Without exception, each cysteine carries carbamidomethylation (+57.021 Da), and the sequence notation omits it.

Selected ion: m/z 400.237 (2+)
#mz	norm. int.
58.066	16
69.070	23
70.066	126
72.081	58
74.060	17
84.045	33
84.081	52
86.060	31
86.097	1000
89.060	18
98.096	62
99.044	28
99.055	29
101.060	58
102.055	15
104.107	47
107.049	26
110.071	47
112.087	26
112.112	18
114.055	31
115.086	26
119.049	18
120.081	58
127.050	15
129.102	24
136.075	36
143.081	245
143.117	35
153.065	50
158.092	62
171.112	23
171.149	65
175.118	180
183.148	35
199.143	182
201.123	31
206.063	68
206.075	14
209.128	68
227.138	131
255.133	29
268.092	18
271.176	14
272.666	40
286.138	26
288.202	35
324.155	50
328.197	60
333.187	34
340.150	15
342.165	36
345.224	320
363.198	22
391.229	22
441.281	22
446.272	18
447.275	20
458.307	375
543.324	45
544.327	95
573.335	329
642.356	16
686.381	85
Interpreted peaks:
175.118  y1 +R
345.224  y3 +LG
458.307  y4 +L
573.335  y5 +D
114.055  b1 +[Acetyl]-A
227.138  b2 +L
342.165  b3 +D
158.092  y1-NH3
328.197  y3-NH3
441.281  y4-NH3
209.128  b2-H2O
324.155  b3-H2O
86.060  a1
199.143  a2
391.229  prec-H2O^2
143.117  LG-CO internal
171.112  LG internal
86.097  immonium L/I
112.087  immonium R-NH3
Ranking: {"[Acetyl]-ALDLLGR": "40%", "[Acetyl]-AIDLLGR": "40%", "[Acetyl]-ALDLGLR": "5%"}

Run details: The sample originates from Mus musculus. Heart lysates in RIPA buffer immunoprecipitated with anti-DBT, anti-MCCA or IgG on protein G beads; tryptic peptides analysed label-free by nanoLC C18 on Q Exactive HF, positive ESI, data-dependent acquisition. Sample conditions: treatment: anti-MCCA antibody pull-down. Digestion protease: trypsin. The technique used to fragment the peptides was HCD.